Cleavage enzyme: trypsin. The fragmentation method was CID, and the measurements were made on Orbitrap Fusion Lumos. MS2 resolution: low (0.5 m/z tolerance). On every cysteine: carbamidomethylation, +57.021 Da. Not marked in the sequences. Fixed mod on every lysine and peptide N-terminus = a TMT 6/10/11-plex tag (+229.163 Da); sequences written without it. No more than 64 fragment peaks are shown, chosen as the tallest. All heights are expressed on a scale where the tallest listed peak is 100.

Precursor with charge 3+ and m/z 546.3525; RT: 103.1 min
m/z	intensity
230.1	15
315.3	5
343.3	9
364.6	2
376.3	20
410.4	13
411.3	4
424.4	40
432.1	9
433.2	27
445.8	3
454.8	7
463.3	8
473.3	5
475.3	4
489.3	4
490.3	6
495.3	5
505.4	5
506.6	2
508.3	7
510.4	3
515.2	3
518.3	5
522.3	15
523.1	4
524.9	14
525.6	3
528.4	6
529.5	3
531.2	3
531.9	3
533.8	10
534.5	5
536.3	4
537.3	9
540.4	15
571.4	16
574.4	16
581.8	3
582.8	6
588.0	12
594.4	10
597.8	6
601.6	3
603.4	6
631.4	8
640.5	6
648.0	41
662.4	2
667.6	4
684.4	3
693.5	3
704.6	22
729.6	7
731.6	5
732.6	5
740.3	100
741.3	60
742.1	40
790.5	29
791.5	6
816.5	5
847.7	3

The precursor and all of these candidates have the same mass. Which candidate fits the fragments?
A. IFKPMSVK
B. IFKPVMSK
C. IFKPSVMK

Candidate B, IFKPVMSK. Totals of matched b and y ions: 13 for A, 15 for B and 11 for C.

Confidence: almost certain
Peak identities:
  376.3 y1
  463.3 y2
  594.4 y3
  693.5 y4
  790.5 y5
  574.4 y6^2
  648.0 y7^2
  343.3 b1
  490.3 b2
  847.7 b3
  424.4 b3^2
  522.3 b5^2
  588.0 b6^2
  315.3 a1
  540.4 precursor-H2O^3
  791.5 y5 iso1